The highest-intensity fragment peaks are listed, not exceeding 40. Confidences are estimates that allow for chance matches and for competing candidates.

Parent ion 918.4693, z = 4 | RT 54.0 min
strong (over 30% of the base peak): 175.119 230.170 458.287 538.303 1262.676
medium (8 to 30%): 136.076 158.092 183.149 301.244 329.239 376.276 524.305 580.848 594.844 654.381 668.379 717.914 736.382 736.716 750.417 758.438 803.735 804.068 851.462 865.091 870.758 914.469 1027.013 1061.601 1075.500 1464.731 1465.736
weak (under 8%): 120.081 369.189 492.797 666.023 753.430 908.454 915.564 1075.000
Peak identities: 175.12 -> y1 +R | 750.42 -> y6 | 851.46 -> y7 +T | 1061.60 -> y9 +PI | 1262.68 -> y12 +GGS | 1464.73 -> y14 +SD | 329.24 -> b1 +[TMT6plex]-V | 915.56 -> b4 +NK[TMT6plex]D | 458.29 -> b4++ | 538.30 -> b5++ +C[Carbamidomethyl] | 594.84 -> b6++ +I | 668.38 -> b7++ +F | 717.91 -> b8++ +V | 753.43 -> b9++ +A | 736.38 -> b14+++ | 803.74 -> b16+++ +SD | 870.76 -> b19+++ +GGS | 158.09 -> y1-NH3 | 908.45 -> y17-NH3++ | 1075.00 -> y19-NH3++ | 301.24 -> a1 | 369.19 -> internal DRP | 120.08 -> imm. F | 136.08 -> imm. Y | 230.17 -> cleaved tag | 736.72 -> b14+++ isotope | 804.07 -> b16+++ isotope | 1075.50 -> y19-NH3++ isotope | 1465.74 -> y14 isotope
Proposed peptide: [TMT6plex]-VNK[TMT6plex]DC[Carbamidomethyl]IFVAW[Dioxidation]DRPDSDGGSPITGYLIER
Certainty: 0.35
Alternatives: something unlisted, probability 0.65
Precursor neutral mass: 3669.848 Da

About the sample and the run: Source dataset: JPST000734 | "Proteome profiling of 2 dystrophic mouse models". Taxonomy: Mus musculus. Experimental condition: strain: C57BL/6 background; material: tibialis anterior muscle; health: mixed: healthy and Duchenne muscular dystrophy models; time: 16 weeks of age; multiplexed genotypes: wild type, mdx, mdx52 (3 mice each); fraction: IEF fraction 15. Cleavage enzyme: trypsin. Spectra were acquired by HCD fragmentation; the instrument was Q Exactive.